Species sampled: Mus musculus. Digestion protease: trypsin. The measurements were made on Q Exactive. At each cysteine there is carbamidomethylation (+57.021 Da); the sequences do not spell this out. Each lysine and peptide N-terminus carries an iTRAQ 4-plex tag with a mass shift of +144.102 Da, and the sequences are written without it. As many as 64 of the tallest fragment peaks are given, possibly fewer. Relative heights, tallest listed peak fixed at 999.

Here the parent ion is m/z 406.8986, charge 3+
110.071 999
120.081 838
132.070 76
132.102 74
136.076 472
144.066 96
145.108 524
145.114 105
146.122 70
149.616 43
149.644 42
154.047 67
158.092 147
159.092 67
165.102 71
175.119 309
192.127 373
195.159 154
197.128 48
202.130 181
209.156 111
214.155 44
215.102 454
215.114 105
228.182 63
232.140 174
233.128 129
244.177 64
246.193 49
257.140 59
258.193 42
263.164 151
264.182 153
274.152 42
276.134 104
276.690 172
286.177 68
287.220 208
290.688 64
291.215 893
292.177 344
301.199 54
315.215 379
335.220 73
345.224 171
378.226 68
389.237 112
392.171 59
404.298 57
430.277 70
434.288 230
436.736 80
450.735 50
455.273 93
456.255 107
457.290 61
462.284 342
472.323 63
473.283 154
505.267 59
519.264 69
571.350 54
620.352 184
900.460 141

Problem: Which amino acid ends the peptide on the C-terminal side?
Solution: R (arginine).

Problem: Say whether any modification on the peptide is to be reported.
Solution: No, none.

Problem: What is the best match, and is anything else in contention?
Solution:
- GIFHFQLGR (confidence 99%)

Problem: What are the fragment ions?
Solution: 110.071: immonium H | 120.081: immonium F | 145.108: intact tag | 158.092: y1-NH3 | 175.119: y1 | 202.130: b1 | 215.114: y2-NH3 | 232.140: y2 | 276.134: internal FQ | 287.220: a2 | 315.215: b2 | 345.224: y3 | 434.288: a3 | 455.273: y4-H2O | 456.255: y4-NH3 | 462.284: b3 | 473.283: y4 | 620.352: y5

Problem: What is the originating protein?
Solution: RNA polymerase II subunit A C-terminal domain phosphatase (Ctdp1, Q7TSG2), residues 208 to 216.